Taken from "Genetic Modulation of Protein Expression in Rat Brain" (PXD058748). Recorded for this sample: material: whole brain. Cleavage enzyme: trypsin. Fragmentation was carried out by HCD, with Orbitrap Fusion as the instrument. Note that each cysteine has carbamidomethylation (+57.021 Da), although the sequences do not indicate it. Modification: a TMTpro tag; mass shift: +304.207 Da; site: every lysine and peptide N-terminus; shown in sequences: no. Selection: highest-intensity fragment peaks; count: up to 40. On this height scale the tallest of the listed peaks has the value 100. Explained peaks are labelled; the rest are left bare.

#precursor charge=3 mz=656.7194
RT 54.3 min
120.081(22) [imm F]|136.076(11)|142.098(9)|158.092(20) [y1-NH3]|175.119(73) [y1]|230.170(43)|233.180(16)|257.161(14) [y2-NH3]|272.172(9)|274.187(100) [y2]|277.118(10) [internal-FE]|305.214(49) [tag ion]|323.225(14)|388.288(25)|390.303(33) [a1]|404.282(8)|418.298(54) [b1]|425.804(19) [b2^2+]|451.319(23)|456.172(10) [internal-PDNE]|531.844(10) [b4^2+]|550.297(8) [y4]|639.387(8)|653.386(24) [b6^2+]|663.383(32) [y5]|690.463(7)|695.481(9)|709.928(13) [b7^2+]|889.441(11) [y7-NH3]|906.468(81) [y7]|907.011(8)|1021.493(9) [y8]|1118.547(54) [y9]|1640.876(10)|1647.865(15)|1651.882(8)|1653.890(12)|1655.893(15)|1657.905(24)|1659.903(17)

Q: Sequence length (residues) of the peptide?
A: Residues: 11.

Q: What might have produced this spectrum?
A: IKPDNELFEVR, 0.99